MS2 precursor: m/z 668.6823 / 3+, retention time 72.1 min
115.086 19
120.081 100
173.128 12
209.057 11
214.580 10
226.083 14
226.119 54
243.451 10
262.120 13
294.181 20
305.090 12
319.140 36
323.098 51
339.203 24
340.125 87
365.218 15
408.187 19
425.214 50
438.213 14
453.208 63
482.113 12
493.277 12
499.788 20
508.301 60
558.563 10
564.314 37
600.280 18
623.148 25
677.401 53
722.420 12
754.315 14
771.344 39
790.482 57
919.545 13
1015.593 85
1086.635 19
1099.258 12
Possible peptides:
1. [Gln->pyro-Glu]-QNNIFNGFAPQILAQAFK, 0.99
Formula: C94H138N24O25
Calculated monoisotopic mass: 2003.0265 Da
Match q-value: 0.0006
Measured neutral mass: 2003.025 Da
Order not fixed by the main ion series: Q1-N2, N6-G7, P10-Q11, F17-K18
Ion assignments: 120.081 immonium F | 209.057 b2-NH3 | 226.083 b2 | 226.119 int. PQ | 262.120 int. FN | 294.181 y2 | 319.140 int. FNG | 323.098 b3-NH3 | 339.203 y6^2+ | 340.125 b3 | 365.218 y3 | 425.214 a4 | 453.208 b4 | 493.277 y4 | 499.788 y9-NH3^2+ | 508.301 y9^2+ | 564.314 y5 | 600.280 b5 | 677.401 y6 | 754.315 b7-NH3 | 771.344 b7 | 790.482 y7 | 1015.593 y9 | 1086.635 y10

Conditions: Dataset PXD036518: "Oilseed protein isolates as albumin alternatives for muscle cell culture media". The study tests bulk oilseed protein isolates from rapeseed, cottonseed and soybean as cheap replacements for recombinant albumin in serum-free media for bovine muscle stem cells. The isolates were characterized by shotgun proteomics to relate their protein composition to their function in culture. Digestion: trypsin. For these measurements the instrument was Orbitrap Exploris 480 and fragmentation was done by HCD.